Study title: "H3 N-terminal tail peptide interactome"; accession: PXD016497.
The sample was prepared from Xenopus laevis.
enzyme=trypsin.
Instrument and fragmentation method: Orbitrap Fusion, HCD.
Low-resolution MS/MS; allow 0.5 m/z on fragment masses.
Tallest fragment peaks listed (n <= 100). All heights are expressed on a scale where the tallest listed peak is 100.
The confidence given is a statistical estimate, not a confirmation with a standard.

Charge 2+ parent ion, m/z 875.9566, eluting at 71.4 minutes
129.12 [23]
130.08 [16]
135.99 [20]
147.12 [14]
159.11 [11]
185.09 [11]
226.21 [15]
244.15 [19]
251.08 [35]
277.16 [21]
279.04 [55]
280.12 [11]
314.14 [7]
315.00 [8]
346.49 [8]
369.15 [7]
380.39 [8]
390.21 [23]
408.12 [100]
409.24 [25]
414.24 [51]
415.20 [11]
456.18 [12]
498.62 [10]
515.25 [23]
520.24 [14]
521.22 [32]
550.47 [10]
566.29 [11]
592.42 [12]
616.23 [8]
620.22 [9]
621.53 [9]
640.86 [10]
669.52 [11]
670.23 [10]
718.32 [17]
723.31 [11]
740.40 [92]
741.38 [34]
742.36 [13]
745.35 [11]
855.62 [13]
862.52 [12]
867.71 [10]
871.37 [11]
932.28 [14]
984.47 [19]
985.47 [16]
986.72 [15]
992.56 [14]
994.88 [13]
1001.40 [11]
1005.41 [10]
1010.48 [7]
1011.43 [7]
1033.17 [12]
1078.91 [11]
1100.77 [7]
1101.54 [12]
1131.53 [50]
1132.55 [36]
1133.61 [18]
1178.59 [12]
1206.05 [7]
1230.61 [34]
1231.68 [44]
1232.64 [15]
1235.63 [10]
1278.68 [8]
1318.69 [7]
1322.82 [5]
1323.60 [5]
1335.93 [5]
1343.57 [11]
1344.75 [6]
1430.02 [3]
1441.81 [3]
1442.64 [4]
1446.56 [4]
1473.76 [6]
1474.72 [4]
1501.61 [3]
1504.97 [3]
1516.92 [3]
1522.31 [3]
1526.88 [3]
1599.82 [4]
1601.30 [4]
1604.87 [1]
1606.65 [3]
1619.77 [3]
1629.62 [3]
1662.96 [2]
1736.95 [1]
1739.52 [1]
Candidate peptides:
1) MFEIVFEDPKTPGLK 0.99
Elemental formula: C82H127N17O23S
Calculated mass: 1749.9011 Da
Error: -1.4 ppm
Share of listed intensity explained: 51%
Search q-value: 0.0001
What each peak is: {"y1-H2O": 129.12, "y1": 147.12, "a2": 251.08, "b2": 279.04, "b3-H2O": 390.21, "b3": 408.12, "b3 13C": 409.24, "y4": 414.24, "y4 13C": 415.20, "y5": 515.25, "b4": 521.22, "y10²⁺": 566.29, "b5": 620.22, "y7-NH3": 723.31, "y7": 740.40, "y7 13C": 741.38, "y9": 984.47, "b8": 1011.43, "y10": 1131.53, "y10 13C": 1132.55, "y11": 1230.61, "y12": 1343.57, "y12 13C": 1344.75, "b13-H2O": 1473.76, "b14": 1604.87, "y14": 1619.77}